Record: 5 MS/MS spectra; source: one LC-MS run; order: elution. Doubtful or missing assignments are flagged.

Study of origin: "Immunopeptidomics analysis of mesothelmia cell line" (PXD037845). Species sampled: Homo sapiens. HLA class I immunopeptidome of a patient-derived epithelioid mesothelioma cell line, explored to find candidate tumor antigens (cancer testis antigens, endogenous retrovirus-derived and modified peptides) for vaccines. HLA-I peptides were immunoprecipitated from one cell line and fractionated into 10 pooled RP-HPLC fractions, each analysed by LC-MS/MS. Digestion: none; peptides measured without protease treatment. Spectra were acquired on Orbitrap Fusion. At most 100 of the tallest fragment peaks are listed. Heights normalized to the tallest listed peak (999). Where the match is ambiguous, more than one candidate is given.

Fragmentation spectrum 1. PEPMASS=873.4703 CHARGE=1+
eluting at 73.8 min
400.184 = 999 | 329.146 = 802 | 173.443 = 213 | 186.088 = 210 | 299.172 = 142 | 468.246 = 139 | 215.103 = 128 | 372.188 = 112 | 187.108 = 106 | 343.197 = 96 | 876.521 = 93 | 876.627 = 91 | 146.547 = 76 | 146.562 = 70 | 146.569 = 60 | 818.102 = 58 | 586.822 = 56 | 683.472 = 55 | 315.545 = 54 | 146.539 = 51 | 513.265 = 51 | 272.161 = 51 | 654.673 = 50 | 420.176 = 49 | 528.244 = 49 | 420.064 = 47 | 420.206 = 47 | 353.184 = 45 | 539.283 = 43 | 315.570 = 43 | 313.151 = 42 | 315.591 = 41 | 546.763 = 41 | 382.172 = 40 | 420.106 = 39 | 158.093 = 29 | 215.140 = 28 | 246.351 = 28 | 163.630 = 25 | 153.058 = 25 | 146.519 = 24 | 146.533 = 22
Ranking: {"DVNAIAGTL": "80%"}
Fragment annotation: 215.103 [b2] | 329.146 [b3] | 400.184 [b4] | 513.265 [b5] | 215.140 [y2-H2O] | 272.161 [y3-H2O] | 343.197 [y4-H2O] | 382.172 [b4-H2O] | 187.108 [a2] | 372.188 [a4] | 158.093 [internal-NA-CO] | 186.088 [internal-NA] | 299.172 [internal-NAI]

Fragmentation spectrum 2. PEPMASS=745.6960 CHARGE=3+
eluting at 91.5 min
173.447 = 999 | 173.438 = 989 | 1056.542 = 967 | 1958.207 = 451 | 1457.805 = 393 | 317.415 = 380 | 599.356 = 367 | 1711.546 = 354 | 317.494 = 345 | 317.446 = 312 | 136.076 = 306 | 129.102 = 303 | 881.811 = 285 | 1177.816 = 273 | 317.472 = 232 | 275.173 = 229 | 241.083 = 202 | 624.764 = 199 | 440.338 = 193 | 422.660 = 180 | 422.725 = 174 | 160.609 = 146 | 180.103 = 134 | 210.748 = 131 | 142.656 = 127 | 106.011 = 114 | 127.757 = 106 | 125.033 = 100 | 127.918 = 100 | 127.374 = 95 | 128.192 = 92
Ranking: unknown

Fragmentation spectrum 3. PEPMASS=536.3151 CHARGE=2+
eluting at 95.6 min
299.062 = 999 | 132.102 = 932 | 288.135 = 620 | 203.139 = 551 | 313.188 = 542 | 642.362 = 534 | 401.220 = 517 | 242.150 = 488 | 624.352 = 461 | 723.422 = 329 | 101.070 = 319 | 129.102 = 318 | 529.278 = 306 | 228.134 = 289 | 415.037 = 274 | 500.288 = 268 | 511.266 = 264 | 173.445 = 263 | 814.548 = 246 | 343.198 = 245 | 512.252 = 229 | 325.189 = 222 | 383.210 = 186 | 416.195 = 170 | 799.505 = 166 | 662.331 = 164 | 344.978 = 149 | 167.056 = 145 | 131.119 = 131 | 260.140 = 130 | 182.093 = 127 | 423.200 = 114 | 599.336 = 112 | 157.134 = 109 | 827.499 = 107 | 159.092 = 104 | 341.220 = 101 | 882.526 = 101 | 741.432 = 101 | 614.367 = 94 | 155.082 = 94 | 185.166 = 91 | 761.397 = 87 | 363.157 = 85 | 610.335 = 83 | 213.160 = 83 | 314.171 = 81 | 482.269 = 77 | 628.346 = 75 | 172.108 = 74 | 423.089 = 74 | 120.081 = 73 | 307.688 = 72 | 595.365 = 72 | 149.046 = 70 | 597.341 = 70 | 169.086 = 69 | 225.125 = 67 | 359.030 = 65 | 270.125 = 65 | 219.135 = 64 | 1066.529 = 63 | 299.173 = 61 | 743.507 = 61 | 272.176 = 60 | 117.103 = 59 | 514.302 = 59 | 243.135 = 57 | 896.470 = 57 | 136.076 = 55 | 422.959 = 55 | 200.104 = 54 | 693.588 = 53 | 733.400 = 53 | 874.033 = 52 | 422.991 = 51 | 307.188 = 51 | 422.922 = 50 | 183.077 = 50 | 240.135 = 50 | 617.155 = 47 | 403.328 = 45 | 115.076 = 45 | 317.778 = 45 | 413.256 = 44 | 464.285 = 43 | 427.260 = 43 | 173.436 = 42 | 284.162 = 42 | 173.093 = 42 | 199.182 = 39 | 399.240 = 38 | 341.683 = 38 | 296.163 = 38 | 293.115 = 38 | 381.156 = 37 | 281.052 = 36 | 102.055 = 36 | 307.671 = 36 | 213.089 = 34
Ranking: {"LQTWLVQAL": "98%"}
Precursor error: +3.0 ppm
Bonds covered: 7 of 8
Taxon: Homo sapiens
Order not shown by the fragments: L1-Q2
Fragment annotation: 132.102 [y1] | 203.139 [y2] | 242.150 [b2] | 343.198 [b3] | 529.278 [b4] | 642.362 [b5] | 741.432 [b6] | 313.188 [y3-H2O] | 314.171 [y3-NH3] | 225.125 [b2-NH3] | 325.189 [b3-H2O] | 511.266 [b4-H2O] | 512.252 [b4-NH3] | 624.352 [b5-H2O] | 723.422 [b6-H2O] | 614.367 [a5] | 299.173 [internal-VQA] | 341.220 [internal-LVQ] | 383.210 [internal-TWL-H2O] | 399.240 [internal-WLV] | 401.220 [internal-TWL] | 416.195 [internal-QTW] | 500.288 [internal-TWLV] | 101.070 [imm(Q)] | 159.092 [imm(W)]

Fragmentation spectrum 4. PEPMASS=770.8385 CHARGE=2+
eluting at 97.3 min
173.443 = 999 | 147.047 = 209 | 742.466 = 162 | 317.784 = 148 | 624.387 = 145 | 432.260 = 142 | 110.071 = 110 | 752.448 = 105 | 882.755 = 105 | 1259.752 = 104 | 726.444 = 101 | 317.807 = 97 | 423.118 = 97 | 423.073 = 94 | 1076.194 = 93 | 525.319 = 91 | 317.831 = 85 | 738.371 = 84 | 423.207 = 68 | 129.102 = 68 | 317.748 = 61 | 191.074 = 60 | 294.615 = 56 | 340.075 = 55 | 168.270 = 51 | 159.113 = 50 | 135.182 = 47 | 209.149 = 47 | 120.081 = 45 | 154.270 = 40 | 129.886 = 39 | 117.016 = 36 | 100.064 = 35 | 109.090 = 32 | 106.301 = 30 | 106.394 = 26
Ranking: no reliable match

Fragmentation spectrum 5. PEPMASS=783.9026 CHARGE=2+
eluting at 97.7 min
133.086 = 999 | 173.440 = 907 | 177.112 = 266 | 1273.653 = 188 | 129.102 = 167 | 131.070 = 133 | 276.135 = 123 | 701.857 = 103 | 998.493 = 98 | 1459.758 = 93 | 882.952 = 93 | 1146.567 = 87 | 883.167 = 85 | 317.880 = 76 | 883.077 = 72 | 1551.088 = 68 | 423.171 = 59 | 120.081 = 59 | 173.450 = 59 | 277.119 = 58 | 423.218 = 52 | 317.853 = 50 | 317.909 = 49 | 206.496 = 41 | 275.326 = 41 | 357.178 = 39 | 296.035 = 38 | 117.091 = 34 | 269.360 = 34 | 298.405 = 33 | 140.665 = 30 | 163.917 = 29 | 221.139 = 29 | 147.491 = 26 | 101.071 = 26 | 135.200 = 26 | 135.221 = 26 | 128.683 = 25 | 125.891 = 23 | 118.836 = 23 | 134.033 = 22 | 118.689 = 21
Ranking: no confident match